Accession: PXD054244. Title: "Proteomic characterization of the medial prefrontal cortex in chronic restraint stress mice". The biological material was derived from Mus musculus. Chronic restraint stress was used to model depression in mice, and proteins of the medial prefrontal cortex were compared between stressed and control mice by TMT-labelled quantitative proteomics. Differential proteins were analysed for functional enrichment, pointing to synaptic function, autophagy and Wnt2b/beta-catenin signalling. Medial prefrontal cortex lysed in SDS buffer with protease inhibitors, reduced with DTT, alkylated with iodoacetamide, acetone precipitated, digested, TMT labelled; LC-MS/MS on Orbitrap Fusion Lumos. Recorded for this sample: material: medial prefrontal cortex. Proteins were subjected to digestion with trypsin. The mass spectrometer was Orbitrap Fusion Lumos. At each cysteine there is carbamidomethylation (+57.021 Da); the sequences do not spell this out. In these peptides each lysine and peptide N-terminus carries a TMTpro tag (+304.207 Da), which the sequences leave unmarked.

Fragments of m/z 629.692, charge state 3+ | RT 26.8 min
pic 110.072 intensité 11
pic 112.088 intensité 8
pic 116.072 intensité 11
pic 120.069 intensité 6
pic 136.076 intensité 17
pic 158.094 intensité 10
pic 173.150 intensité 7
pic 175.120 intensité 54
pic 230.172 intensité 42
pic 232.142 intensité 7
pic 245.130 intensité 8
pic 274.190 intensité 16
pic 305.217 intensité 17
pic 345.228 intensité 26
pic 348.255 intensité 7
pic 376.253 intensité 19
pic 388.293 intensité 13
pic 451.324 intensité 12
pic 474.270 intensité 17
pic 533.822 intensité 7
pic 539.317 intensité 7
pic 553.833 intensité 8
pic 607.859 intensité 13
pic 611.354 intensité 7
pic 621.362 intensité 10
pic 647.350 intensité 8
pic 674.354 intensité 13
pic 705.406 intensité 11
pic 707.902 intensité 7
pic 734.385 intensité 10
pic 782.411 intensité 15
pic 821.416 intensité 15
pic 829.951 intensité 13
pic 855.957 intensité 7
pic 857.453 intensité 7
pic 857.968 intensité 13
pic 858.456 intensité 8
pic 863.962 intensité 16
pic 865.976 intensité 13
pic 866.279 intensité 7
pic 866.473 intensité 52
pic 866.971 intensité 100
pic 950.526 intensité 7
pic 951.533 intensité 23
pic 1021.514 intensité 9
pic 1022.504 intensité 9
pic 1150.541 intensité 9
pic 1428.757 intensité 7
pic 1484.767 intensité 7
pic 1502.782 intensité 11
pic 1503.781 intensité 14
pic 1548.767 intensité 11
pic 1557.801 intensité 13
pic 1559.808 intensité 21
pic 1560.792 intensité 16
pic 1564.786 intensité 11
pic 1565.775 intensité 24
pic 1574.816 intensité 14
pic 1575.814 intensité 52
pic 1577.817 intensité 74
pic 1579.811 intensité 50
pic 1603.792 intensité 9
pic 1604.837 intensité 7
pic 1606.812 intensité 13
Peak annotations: Imm-R-NH3 (112.09), y1-NH3 (158.09), y1 (175.12), tag ion (305.22), b4 2+ (533.82), y5 (647.35), y6 (734.39), y7 (821.42), y10 (1150.54)
Suggested sequence: KEAESSPFVER
Certainty: 90%
Formula: C71[13C]14H137N17[15N]4O26
Backbone bonds with an ion: 5 of 10
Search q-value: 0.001
From protein: Endoplasmin (Hsp90b1, P08113)
Location: 547-557
Precursor neutral mass: 1886.054 Da
Stretches of unproven order: E2-E4, P7-E10